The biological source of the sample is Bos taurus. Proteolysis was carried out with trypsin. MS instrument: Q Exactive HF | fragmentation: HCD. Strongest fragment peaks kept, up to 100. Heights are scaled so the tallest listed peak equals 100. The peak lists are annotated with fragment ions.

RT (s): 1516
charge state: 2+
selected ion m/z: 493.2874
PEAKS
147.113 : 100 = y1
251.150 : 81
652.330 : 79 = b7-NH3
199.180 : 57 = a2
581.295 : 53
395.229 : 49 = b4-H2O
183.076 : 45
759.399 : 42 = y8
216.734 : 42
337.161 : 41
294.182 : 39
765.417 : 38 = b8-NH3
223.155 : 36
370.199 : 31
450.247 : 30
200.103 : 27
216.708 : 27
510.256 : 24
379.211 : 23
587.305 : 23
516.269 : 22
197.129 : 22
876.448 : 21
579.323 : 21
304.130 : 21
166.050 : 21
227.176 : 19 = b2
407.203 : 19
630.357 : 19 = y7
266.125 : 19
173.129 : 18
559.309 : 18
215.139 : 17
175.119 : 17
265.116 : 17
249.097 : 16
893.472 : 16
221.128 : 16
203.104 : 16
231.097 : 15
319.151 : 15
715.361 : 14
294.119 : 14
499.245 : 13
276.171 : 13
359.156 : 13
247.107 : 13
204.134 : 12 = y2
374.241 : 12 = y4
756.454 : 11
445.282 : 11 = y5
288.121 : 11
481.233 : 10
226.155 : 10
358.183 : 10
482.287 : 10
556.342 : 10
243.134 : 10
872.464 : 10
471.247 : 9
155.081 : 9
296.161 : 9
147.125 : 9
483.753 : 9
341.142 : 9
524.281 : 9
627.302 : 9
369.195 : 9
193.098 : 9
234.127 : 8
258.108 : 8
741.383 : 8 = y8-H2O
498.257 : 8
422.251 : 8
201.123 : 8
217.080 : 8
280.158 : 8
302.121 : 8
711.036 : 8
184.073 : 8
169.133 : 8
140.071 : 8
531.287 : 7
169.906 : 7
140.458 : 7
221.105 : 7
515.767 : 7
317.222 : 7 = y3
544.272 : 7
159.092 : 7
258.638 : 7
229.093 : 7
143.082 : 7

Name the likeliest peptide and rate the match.
LLEGQAGLGK, probability 0.99
Likely co-fragmented peptide: AQHLHQLAADTFK/3 at m/z 493.93, with 200.103 is b2, 294.182 is y2, 337.161 is b3, 450.247 is b4, 510.256 is y4, 581.295 is y5, 587.305 is b5, 715.361 is b6, 893.472 is y8